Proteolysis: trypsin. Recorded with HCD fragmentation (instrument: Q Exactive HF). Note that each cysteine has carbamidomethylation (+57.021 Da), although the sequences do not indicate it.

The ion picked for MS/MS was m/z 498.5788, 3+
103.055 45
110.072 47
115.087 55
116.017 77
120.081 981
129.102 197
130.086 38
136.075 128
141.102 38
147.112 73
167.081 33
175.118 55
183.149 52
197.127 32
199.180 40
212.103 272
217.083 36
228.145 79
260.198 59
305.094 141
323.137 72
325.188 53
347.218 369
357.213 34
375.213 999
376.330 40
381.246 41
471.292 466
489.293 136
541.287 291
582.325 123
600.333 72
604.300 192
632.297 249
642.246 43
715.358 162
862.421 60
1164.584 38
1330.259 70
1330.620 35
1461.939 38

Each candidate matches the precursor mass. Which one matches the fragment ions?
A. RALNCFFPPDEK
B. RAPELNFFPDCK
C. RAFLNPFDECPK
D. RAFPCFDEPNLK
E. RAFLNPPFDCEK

Answer D: RAFPCFDEPNLK. Tally of matched b and y ions: 2 for A, 2 for B, 3 for C, 9 for D and 3 for E.

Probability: 0.99
Fragment assignments:
- 120.081: Imm-F
- 129.102: y1-H2O
- 130.086: y1-NH3
- 147.112: y1
- 212.103: int. PN
- 228.145: b2
- 260.198: y2
- 325.188: int. PNL
- 347.218: a3
- 357.213: y3-NH3
- 375.213: b3
- 471.292: y4
- 582.325: y5-H2O
- 600.333: y5
- 604.300: a5
- 632.297: b5
- 715.358: y6
- 862.421: y7